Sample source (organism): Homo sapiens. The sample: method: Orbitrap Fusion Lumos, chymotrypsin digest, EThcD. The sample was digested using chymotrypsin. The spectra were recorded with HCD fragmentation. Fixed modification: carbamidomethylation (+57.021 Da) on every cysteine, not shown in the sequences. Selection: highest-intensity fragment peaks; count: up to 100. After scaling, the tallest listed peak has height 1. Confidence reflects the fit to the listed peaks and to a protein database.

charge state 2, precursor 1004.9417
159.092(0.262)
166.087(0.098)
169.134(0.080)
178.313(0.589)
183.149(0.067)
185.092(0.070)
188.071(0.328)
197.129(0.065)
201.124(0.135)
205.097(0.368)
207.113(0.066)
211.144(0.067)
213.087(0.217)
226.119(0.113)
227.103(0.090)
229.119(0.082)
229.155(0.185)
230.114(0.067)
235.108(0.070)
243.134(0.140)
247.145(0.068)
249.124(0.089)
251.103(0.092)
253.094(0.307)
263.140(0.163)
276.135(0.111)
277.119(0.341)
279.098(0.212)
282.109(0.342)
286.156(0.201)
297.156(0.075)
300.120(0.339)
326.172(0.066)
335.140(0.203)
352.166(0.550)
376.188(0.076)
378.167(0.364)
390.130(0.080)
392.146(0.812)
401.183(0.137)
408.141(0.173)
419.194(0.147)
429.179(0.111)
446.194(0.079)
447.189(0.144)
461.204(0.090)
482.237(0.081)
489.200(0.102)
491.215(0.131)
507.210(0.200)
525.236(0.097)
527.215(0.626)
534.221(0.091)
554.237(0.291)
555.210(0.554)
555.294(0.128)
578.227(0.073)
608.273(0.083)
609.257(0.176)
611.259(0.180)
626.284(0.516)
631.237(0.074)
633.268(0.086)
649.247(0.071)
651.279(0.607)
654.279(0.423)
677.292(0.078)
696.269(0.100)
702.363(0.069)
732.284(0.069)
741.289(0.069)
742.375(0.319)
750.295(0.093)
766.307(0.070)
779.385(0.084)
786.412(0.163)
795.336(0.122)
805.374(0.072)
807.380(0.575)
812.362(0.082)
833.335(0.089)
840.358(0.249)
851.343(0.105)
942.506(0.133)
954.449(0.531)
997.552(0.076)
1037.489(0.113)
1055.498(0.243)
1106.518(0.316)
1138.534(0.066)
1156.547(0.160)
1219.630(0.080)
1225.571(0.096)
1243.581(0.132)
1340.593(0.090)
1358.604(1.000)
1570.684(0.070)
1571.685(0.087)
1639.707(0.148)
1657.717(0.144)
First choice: HDPGFGPVFTTSDPDSFW (0.99)
Mods: none; Precursor mass error: +2.5 ppm; Protein's organism: Homo sapiens; Neutral mass: 2007.869 Da; Residues the ladder does not order: H1-D2, P3-F5, P7-V8, P14-D15
Assignments: 159.092 imm. W; 205.097 y1; 253.094 b2; 282.109 int. SDP-H2O; 300.120 int. SDP; 352.166 y2; 447.189 int. PDSF; 554.237 b5; 555.294 int. PGFGPV; 611.259 b6; 633.268 y5-H2O; 651.279 y5; 766.307 y6; 779.385 a8; 807.380 b8; 954.449 b9; 1037.489 b10-H2O; 1055.498 b10; 1138.534 b11-H2O; 1156.547 b11; 1225.571 b12-H2O; 1243.581 b12; 1340.593 b13-H2O; 1358.604 b13; 1570.684 b15; 1571.685 b15 isotope; 1639.707 b16-H2O; 1657.717 b16